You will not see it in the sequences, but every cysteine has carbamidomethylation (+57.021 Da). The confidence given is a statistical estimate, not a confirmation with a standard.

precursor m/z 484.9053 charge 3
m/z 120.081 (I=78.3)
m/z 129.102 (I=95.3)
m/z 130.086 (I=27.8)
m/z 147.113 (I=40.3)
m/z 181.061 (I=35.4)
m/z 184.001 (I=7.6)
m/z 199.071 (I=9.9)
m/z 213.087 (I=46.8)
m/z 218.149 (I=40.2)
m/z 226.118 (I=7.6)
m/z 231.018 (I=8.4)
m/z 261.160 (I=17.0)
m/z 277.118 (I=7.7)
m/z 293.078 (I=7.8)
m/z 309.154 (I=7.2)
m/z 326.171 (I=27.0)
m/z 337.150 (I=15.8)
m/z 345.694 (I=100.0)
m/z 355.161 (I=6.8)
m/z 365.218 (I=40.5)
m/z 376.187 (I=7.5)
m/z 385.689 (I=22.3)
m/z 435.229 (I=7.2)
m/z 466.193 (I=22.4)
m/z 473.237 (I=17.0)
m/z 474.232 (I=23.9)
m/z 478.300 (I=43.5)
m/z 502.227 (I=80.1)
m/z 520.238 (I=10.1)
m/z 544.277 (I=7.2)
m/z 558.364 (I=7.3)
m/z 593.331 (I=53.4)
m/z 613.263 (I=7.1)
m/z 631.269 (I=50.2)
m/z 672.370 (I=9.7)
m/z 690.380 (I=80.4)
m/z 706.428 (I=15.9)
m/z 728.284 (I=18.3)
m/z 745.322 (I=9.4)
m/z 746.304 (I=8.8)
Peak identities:
F immonium: 120.08
y1-H2O: 129.10
y1-NH3: 130.09
y1: 147.11
internal PD: 213.09
y2: 218.15
internal LF: 261.16
internal FE: 277.12
internal PDL: 326.17
y6^2+: 345.69
b3-H2O: 355.16
y3: 365.22
internal DLF: 376.19
internal PDLF: 473.24
y4: 478.30
b4-H2O: 502.23
b4: 520.24
internal PDLFA: 544.28
y5: 593.33
b5-H2O: 631.27
y6-H2O: 672.37
y6: 690.38
b6-NH3: 746.30
Proposed sequence: EDKFENPDLFAK - near certain, 99%
Modifications: none | Molecular formula: C66H97N15O22 | Share of listed intensity explained: 79% | Backbone bonds with an ion: 7 of 11 | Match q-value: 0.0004 | Order taken from the database: E1-F4, E5-N6

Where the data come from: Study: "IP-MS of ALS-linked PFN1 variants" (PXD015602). organism=Homo sapiens. Digestion was done with trypsin. Spectra were recorded on Q Exactive using HCD fragmentation.